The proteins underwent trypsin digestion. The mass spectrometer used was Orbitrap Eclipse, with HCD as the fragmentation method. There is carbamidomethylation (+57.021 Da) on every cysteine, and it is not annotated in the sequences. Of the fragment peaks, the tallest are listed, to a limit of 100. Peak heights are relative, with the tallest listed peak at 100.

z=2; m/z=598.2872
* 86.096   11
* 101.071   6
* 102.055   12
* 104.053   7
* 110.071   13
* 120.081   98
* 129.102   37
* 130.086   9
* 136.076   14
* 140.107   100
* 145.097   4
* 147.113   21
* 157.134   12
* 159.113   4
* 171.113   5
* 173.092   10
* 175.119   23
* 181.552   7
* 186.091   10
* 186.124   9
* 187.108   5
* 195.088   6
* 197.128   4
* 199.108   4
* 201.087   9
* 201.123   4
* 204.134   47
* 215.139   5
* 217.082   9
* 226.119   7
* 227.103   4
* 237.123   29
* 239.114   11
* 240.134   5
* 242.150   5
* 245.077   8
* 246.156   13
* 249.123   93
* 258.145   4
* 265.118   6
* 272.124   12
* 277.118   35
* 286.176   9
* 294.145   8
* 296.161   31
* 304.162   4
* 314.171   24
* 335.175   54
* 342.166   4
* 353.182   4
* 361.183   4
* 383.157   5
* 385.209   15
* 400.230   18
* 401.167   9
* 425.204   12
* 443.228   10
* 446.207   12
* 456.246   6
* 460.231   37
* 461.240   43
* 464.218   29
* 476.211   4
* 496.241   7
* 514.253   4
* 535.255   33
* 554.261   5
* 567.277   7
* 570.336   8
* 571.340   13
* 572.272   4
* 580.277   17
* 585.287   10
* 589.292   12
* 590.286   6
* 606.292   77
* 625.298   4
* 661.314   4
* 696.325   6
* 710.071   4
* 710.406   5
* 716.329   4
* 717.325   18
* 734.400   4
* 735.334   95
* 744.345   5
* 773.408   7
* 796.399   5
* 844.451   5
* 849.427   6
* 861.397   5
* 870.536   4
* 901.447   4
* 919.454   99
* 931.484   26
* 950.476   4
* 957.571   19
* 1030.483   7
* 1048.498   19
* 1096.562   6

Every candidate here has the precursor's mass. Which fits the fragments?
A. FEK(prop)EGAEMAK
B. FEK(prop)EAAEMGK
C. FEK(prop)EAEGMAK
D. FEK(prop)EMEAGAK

B
Matched ions (b and y): 9 for A, 15 for B, 11 for C and 9 for D.

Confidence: probable, 90%
Identified fragments: 919.45 y8 | 120.08 F immonium | 735.33 y7 | 249.12 a2 | 606.29 y6 | 335.18 y3 | 204.13 y2 | 461.24 b3 | 460.23 y8++ | 129.10 y1-H2O | 277.12 b2 | 535.26 y5 | 296.16 internal-EK(prop)-H2O | 464.22 y4 | 314.17 internal-EK(prop) | 147.11 y1 | 1048.50 y9 | 717.33 y7-H2O | 385.21 internal-K(prop)EA | 446.21 y4-H2O | 102.06 E immonium | 272.12 internal-EAA | 443.23 b3-H2O | 173.09 internal-EA-CO | 201.09 internal-EA | 130.09 y1-NH3 | 286.18 internal-EK(prop)-CO | 186.12 y2-H2O | 401.17 internal-EAAE | 104.05 M immonium | 1030.48 y9-H2O | 590.29 b4 | 456.25 internal-K(prop)EAA | 187.11 y2-NH3 | 861.40 b7 | 661.31 b5 | 901.45 y8-H2O | 514.25 internal-EK(prop)EA | 572.27 b4-H2O